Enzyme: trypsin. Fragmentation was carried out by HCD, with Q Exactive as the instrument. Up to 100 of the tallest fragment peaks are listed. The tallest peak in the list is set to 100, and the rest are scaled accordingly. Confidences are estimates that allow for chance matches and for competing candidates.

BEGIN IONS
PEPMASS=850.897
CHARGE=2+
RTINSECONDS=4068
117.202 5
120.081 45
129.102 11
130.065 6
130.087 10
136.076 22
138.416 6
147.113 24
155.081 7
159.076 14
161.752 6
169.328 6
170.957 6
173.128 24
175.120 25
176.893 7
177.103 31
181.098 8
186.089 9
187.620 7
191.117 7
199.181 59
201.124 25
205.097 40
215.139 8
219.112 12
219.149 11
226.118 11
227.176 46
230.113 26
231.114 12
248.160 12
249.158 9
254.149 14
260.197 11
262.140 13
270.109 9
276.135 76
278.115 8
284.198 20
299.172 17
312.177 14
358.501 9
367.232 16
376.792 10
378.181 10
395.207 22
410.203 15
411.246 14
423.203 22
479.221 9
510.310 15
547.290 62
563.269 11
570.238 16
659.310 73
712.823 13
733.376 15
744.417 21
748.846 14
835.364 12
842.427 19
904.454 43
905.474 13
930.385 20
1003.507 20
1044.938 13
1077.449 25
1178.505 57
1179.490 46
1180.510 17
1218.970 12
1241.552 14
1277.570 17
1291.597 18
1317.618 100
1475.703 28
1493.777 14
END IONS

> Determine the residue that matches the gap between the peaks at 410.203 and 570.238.
Gap 160.035: cysteine (C) with carbamidomethylation, residue mass 160.031.

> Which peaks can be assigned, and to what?
175.120 [y1 +R], 312.177 [y2 +H], 411.246 [y3 +V], 510.310 [y4 +V], 744.417 [y6 +SF], 904.454 [y7 +C[Carbamidomethyl]], 1003.507 [y8 +V], 1291.597 [y10 +C[Carbamidomethyl]Q], 410.203 [b4], 570.238 [b5 +C[Carbamidomethyl]], 254.149 [a3], 120.081 [imm. F]

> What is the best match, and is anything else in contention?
{"[Gln->pyro-Glu]-QGLQC[Carbamidomethyl]QVC[Carbamidomethyl]SFVVHR": "probable"}
Apparently also in the isolation window: GFAFVTFDDHDSVDK/2 at m/z 850.38, with 147.113 [y1], 205.097 [b2], 262.140 [y2], 276.135 [b3], 423.203 [b4], 563.269 [y5], 930.385 [y8], 1077.449 [y9], 1277.570 [y11]